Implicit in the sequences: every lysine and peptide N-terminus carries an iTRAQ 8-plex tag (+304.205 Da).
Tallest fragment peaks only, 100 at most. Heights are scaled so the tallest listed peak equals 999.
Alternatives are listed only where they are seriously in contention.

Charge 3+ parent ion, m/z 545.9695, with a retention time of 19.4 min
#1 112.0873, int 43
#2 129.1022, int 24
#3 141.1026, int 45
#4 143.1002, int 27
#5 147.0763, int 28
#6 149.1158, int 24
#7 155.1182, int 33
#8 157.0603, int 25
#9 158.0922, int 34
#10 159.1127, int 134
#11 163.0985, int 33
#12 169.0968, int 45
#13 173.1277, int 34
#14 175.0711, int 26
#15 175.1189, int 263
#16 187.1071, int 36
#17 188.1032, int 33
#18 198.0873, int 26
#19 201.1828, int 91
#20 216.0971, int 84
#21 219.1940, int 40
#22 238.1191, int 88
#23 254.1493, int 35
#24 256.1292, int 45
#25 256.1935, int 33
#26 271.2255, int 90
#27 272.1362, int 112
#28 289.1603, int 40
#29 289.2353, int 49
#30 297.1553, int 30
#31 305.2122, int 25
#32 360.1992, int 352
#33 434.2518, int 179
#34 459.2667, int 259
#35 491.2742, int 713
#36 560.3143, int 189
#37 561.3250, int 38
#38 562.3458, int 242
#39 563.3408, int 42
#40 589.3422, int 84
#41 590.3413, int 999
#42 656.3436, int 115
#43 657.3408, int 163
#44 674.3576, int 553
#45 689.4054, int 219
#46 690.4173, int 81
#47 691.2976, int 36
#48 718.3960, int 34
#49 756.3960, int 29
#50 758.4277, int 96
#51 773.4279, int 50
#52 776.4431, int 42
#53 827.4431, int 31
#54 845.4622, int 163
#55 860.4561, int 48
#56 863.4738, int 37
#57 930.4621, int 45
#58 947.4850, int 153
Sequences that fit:
- EGVVSSVNTVANR, probability 99%
PTMs: only the fixed ones | Molecular formula: C61[13C]7H118N21[15N]O24 | Error: -1.7 ppm | Matched intensity: 82% | Cleavages seen: 12 of 12 | Observed mass: 1634.887 Da
Interpreted peaks:
590.34: b3
491.27: b2
674.36: y6
360.20: y3
175.12: y1
459.27: y4
562.35: a3
689.41: b4
560.31: y5
434.25: b1
845.46: b6-H2O
947.49: y9
159.11: internal VS-CO
656.34: y6-H2O
272.14: y2-NH3
758.43: b5-H2O
216.10: internal NT
773.43: y7
860.46: y8
930.46: y9-NH3
169.10: internal VS-H2O
112.09: immonium R-NH3
776.44: b5
289.16: y2
863.47: b6
187.11: internal VS
158.09: y1-NH3
188.10: internal NT-CO
756.40: y7-NH3
147.08: internal SS-CO
198.09: internal NT-H2O
175.07: internal SS
305.21: cleaved tag
157.06: internal SS-H2O

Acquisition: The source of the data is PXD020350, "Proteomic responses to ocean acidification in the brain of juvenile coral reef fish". The analysed material came from Acanthochromis polyacanthus. Conditions of this sample: material: whole brain; time: juvenile, 5 weeks old; extract: protein, tryptic peptides, SCX fractionated; mixed channels: control and elevated CO2 (short-term, long-term, inter-generational) for sensitive and tolerant parental phenotypes. Enzyme: trypsin. Mass spectrometer: Q Exactive HF.